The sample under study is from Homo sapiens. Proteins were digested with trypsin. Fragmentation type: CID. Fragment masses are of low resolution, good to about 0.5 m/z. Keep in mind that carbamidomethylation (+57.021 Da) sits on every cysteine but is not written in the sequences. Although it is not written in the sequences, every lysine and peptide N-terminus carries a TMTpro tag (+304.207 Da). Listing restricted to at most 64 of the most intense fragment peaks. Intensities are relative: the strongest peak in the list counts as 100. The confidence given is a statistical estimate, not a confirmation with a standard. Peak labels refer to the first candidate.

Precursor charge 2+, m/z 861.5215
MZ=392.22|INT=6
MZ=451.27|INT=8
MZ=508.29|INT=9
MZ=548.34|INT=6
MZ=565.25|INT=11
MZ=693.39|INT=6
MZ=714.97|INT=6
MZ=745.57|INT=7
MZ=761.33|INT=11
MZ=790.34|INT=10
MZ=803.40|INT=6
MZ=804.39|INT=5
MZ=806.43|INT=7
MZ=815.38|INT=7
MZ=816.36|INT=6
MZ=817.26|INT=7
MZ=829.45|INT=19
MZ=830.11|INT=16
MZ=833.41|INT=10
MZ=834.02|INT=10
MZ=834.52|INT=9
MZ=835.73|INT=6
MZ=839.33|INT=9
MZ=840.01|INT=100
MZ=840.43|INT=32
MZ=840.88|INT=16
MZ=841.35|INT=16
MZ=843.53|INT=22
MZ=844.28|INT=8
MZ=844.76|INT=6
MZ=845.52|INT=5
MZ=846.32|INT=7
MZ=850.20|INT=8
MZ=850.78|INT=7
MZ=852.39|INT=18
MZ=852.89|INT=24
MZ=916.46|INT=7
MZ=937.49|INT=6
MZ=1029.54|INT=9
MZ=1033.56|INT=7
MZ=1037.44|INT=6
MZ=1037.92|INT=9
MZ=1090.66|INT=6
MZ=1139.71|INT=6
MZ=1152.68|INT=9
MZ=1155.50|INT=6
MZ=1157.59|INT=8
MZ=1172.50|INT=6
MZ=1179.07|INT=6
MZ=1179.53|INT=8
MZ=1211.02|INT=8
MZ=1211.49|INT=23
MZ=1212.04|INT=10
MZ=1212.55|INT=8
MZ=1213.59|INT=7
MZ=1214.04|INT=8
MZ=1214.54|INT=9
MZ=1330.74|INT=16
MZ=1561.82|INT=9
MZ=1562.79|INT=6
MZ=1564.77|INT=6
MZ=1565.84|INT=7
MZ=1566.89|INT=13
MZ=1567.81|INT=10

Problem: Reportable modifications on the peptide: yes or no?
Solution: No, nothing to report.

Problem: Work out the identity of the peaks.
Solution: y1+ (451.27) | y2+ (565.25) | y3+ (693.39) | y4+ (806.43) | y6+ (1033.56) | y9+ (1330.74) | b1+ (392.22) | b5+ (803.40) | b6+ (916.46) | b7+ (1029.54) | b8+ (1157.59) | b8-H2O+ (1139.71) | precursor-H2O++ (852.39)

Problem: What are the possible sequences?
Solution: SPSLNLLQNK
Confidence: firm

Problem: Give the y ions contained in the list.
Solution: y1, y2, y3, y4, y6 and y9.

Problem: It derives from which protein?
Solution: Receptor-interacting serine/threonine-protein kinase 2 (RIPK2, O43353), residues 529 to 538.

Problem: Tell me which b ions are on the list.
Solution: b1, b5, b6, b7 and b8.

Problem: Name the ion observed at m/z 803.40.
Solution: That peak, m/z 803.40, is b5+: the first 5 residues (SPSLN), charge 1+.